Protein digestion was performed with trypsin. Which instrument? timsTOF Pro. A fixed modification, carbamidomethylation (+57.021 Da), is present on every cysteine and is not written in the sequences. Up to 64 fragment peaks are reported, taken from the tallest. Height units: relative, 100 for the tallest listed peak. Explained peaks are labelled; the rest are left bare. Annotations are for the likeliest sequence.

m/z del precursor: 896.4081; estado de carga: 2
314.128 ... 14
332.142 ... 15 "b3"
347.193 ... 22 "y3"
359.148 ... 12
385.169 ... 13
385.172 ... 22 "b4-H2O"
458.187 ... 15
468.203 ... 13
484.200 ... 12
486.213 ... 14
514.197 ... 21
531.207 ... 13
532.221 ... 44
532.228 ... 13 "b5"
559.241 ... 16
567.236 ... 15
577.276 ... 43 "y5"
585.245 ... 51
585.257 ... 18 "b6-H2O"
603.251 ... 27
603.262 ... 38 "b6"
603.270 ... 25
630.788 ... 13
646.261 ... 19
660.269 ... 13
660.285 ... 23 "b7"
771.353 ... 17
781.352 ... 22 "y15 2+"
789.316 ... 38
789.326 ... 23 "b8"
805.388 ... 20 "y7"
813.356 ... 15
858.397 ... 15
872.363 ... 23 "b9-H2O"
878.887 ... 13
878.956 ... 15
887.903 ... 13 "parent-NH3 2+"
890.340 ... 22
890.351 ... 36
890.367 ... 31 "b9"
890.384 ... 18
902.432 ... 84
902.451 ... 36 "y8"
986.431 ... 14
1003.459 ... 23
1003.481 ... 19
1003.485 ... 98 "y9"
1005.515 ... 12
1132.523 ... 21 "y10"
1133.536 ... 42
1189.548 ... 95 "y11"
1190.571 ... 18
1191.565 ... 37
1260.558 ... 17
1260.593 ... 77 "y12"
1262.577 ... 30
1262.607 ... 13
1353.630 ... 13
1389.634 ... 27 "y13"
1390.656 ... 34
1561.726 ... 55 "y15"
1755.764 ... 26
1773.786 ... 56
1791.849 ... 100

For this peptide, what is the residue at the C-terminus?
K = lysine.

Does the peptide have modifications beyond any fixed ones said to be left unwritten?
No modifications to list.

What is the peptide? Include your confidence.
ETTAEAGETPEVETAEK, 0.99

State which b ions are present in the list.
b3, b5, b6, b7, b8 and b9.

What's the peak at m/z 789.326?
Ion b8 is the peak at m/z 789.326: the first 8 residues (ETTAEAGE), charge 1+.

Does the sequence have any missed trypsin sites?
There are none.